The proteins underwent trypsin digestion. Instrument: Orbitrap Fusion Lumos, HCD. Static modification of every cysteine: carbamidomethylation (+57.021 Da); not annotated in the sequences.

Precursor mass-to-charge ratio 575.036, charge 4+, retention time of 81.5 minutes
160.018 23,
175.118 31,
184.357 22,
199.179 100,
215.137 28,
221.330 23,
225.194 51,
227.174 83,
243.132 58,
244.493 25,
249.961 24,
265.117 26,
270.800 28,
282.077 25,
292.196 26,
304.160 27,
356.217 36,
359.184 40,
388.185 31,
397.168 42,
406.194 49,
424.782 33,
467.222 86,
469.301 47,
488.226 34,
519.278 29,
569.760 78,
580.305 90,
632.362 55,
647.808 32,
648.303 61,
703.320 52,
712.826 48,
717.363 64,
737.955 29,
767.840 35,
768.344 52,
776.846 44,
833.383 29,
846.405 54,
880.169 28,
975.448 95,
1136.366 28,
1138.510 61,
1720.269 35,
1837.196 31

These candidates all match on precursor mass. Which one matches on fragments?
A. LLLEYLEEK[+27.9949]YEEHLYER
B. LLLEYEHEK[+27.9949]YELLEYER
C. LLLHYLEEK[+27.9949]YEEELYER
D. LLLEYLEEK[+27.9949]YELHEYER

LLLEYLEEK[+27.9949]YEEHLYER, option A. Match counts for b and y ions: 17 for A, 7 for B, 5 for C and 15 for D.

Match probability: 0.90
Ions assigned:
175.118 y1
304.160 y2
467.222 y3
580.305 y4
717.363 y5
359.184 y5++
846.405 y6
975.448 y7
488.226 y7++
1138.510 y8
569.760 y8++
647.808 y9++
776.846 y11++
833.383 y12++
227.174 b2
469.301 b4
632.362 b5
703.320 y10-H2O++
767.840 y11-H2O++
199.179 a2
215.137 LE-CO internal
243.132 LE internal
356.217 LLE internal
388.185 LEY-H2O internal
406.194 LEY internal
519.278 LLEY internal
768.344 y11-H2O++ isotope